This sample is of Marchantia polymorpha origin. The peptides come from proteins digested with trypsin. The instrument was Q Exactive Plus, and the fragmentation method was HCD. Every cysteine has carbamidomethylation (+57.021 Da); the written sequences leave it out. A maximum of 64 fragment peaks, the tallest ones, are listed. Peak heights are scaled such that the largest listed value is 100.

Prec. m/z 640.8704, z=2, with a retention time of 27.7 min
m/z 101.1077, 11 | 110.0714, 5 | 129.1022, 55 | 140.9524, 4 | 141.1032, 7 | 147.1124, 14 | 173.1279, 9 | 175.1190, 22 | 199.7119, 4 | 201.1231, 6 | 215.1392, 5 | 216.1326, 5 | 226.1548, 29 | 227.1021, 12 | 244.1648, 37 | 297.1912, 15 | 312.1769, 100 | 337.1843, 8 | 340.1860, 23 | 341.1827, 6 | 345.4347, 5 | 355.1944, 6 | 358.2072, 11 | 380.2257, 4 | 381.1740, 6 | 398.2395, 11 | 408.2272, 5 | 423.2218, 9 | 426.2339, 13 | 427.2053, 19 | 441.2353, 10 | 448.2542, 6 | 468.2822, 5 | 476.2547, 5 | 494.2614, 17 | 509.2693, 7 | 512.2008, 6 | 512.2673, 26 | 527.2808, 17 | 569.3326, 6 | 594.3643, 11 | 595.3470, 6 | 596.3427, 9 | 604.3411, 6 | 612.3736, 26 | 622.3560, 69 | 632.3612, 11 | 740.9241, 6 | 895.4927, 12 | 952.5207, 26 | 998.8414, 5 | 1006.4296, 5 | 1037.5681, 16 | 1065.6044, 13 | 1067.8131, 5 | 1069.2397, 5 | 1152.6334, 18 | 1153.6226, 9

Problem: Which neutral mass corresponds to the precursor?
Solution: 1279.726 Da, obtained as 2 × (m/z − 1.00728).

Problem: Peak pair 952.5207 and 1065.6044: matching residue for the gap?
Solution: The spacing of 113.0837 matches leucine or isoleucine (L/I), whose residue mass is 113.0841.

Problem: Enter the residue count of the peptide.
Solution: A total of 12 residues.

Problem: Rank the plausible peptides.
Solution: KSLGPAQQINPK, probability 99%

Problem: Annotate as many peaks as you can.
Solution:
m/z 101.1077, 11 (a1) | 110.0714, 5 (?) | 129.1022, 55 (y1-H2O) | 140.9524, 4 (?) | 141.1032, 7 (?) | 147.1124, 14 (y1) | 173.1279, 9 (?) | 175.1190, 22 (?) | 199.7119, 4 (?) | 201.1231, 6 (?) | 215.1392, 5 (?) | 216.1326, 5 (b2) | 226.1548, 29 (y2-H2O) | 227.1021, 12 (?) | 244.1648, 37 (y2) | 297.1912, 15 (?) | 312.1769, 100 (?) | 337.1843, 8 (?) | 340.1860, 23 (?) | 341.1827, 6 (y3-NH3) | 345.4347, 5 (?) | 355.1944, 6 (int. SLGP) | 358.2072, 11 (y3) | 380.2257, 4 (?) | 381.1740, 6 (?) | 398.2395, 11 (?) | 408.2272, 5 (?) | 423.2218, 9 (?) | 426.2339, 13 (?) | 427.2053, 19 (?) | 441.2353, 10 (?) | 448.2542, 6 (y8^2) | 468.2822, 5 (?) | 476.2547, 5 (?) | 494.2614, 17 (?) | 509.2693, 7 (?) | 512.2008, 6 (?) | 512.2673, 26 (?) | 527.2808, 17 (?) | 569.3326, 6 (?) | 594.3643, 11 (?) | 595.3470, 6 (?) | 596.3427, 9 (?) | 604.3411, 6 (?) | 612.3736, 26 (?) | 622.3560, 69 (?) | 632.3612, 11 (p-NH3^2) | 740.9241, 6 (?) | 895.4927, 12 (y8) | 952.5207, 26 (y9) | 998.8414, 5 (?) | 1006.4296, 5 (?) | 1037.5681, 16 (b10) | 1065.6044, 13 (y10) | 1067.8131, 5 (?) | 1069.2397, 5 (?) | 1152.6334, 18 (y11) | 1153.6226, 9 (?)

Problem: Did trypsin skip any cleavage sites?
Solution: The peptide has 1, after K1.

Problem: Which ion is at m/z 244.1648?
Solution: You are looking at y2 at m/z 244.1648, which corresponds to the last 2 residues (PK), charge 1+.